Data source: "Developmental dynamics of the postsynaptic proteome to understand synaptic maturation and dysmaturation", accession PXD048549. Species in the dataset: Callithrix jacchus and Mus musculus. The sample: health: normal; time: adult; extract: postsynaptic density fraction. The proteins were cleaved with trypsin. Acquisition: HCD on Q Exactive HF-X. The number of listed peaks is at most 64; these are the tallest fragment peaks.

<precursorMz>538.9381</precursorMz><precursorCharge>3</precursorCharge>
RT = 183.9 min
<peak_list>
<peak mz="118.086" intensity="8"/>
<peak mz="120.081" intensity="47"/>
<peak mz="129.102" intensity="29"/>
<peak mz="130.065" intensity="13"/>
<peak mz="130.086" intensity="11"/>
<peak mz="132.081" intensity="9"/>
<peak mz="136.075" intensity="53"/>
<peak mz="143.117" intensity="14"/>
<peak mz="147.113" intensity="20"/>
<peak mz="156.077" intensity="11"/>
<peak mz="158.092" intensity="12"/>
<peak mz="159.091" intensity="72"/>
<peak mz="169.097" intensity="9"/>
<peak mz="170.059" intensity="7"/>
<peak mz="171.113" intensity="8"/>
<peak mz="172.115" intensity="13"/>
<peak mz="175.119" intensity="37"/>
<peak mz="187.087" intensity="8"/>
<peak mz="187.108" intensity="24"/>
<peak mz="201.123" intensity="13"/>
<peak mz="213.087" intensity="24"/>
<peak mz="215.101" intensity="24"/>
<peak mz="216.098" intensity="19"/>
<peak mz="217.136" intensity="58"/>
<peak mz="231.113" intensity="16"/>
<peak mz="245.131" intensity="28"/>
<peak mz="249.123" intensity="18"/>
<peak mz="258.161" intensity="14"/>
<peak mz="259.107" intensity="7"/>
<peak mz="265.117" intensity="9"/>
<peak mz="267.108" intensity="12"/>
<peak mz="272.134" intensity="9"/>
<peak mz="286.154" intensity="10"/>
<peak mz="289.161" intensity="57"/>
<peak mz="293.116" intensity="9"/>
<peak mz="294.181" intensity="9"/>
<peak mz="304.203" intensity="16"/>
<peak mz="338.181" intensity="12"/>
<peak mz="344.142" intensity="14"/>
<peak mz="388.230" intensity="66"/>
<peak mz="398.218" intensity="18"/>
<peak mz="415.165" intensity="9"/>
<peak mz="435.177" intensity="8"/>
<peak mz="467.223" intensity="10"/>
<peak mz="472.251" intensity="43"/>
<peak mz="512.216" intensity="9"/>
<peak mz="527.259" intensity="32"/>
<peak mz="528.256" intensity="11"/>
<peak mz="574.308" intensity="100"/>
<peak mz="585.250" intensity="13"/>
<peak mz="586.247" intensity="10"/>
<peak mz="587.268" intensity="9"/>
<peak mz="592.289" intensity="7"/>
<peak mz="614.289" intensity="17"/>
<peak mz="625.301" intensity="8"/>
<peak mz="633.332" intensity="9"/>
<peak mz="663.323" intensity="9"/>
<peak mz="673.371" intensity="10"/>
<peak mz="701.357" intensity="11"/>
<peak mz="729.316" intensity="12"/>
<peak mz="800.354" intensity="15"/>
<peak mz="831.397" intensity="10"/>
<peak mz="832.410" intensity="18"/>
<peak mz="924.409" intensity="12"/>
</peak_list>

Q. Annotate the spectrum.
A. 175.119: y1 +R | 289.161: y3 +GG | 388.230: y4 +V | 574.308: y5 +W | 673.371: y6 +V | 398.218: b3 +LFH | 527.259: b4 +E | 614.289: b11++ | 158.092: y1-NH3 | 272.134: y3-NH3 | 663.323: b6-H2O | 924.409: b9-H2O | 472.251: internal-SVWV | 120.081: immonium F | 159.091: immonium W

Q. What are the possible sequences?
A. LFHEPGSSSVWVGGR
Certainty: 0.99
Lower-ranked matches: -

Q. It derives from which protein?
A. Semaphorin-7A (SEMA7A, U3NLN1, Callithrix jacchus), residues 74 to 88.